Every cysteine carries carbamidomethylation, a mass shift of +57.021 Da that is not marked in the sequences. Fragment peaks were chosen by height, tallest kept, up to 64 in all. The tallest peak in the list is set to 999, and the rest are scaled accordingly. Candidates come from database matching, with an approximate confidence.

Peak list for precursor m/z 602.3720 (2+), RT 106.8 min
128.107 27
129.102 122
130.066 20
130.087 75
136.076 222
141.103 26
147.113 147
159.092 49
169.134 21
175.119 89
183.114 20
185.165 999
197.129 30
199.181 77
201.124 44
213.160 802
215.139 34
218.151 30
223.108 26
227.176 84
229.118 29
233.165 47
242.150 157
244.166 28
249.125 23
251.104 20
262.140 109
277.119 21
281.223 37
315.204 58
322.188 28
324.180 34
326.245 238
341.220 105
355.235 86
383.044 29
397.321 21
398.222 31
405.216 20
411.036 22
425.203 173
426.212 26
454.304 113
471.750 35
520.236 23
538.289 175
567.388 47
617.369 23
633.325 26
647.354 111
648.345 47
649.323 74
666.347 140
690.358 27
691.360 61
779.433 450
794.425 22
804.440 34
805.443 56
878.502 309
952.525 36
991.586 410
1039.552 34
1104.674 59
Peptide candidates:
  VLLVLQLYDK [99%]
Monoisotopic mass: 1202.7275 Da | Precursor error: +1.6 ppm | Bonds covered: 9 of 9 | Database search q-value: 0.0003 | Protein match: Acyl carrier protein (733017, Q1HPL9) | Position in protein: 80-89 | Protein's organism: Bombyx mori | Order not shown by the fragments: none
Ion assignments:
185.165	a2
213.160	b2
779.433	y6
991.586	y8
878.502	y7
326.245	b3
136.076	Y immonium
538.289	y4
425.203	y3
242.150	int LQ
147.113	y1
666.347	y5
129.102	y1-H2O
454.304	int LVLQ
262.140	y2
341.220	int VLQ
355.235	int LQL
227.176	int LL
199.181	int LL-CO
130.087	y1-NH3
649.323	y5-NH3
1104.674	y9
405.216	int QLY

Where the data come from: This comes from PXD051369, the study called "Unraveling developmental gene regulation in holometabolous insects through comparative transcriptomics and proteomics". The specimen is from Bombyx mori. Conditions of this sample: material: whole animal; time: pupa, day 3 post-pupation; stage: pupa. Proteins were cut into peptides with trypsin. Data were collected with HCD fragmentation on Orbitrap Exploris 480.